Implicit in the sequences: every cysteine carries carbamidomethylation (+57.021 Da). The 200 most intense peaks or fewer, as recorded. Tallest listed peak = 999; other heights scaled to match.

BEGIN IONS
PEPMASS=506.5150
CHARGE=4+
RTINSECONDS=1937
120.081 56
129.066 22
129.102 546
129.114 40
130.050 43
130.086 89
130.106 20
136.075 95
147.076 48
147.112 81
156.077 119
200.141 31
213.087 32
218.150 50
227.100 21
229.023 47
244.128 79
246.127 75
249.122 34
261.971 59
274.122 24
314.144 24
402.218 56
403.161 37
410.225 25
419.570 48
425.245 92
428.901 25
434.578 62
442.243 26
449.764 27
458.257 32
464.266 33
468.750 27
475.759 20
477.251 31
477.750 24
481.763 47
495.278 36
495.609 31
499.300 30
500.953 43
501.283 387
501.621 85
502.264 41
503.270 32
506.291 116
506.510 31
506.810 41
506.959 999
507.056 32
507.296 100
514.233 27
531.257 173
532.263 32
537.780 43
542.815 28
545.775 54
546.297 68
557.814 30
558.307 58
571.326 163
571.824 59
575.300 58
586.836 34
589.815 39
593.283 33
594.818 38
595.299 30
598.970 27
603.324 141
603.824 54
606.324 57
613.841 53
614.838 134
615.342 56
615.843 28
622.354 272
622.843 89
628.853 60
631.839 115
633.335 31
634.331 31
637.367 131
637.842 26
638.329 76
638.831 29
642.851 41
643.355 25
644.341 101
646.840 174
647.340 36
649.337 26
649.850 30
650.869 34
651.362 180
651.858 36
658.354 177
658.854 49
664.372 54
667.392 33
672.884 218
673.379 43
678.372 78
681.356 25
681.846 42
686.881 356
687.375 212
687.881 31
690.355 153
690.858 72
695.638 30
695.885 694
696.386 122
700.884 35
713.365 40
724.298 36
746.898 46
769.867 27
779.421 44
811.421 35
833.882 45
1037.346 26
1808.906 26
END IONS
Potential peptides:
1) KCIELSSGSVKLM[Oxidation]RERN - 90%
Chemical formula: C82H147N27O28S2
Precursor error: -2.0 ppm
Share of listed intensity explained: 22%
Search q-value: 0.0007
Protein match: Sodium/potassium-transporting ATPase subunit alpha-3 (ATP1A3, P13637)
Position in protein: 448-464
Order taken from the database: K1-I3, G8-V10, K11-N17
Annotated peaks: 658.354 [y12-CH4SO++], 646.840 [y11++], 531.257 [b4], 571.326 [y10-CH4SO++], 690.355 [y12++], 603.324 [y10++], 614.838 [y11-CH4SO++], 644.341 [b5], 638.329 [y11-NH3++], 690.858 [y12++ 13C], 571.824 [y10-CH4SO++ 13C], 402.218 [b3], 615.342 [y11-CH4SO++ 13C], 603.824 [y10++ 13C], 658.854 [y12-CH4SO++ 13C], 481.763 [y7++], 746.898 [y13++], 779.421 [y14-CH4SO++], 681.846 [y12-NH3++], 642.851 [b12-H2O++], 502.264 [prec-NH3++++], 713.365 [b6-H2O], 129.114 [imm R], 647.340 [y11++ 13C], 811.421 [y14++], 532.263 [b4 13C], 638.831 [y11-NH3++ 13C], 615.843 [y11-CH4SO++ 13C2], 514.233 [b4-NH3], 449.764 [y7-CH4SO++], 681.356 [y12-H2O++], 643.355 [b12-H2O++ 13C]

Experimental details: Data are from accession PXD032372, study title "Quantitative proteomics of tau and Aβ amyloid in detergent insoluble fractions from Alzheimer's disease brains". The sample is from Homo sapiens. Sarkosyl-insoluble pellets from frontal cortex of Alzheimer's disease brains were analysed by quantitative proteomics to measure amyloid-beta and tau peptides and their modifications. All runs are from AD brains; there is no control group. Sample details: material: frontal cortex; clinical group: Alzheimer's disease. Protein cleavage by Lys-N. Spectra from Orbitrap Eclipse, fragmentation method HCD.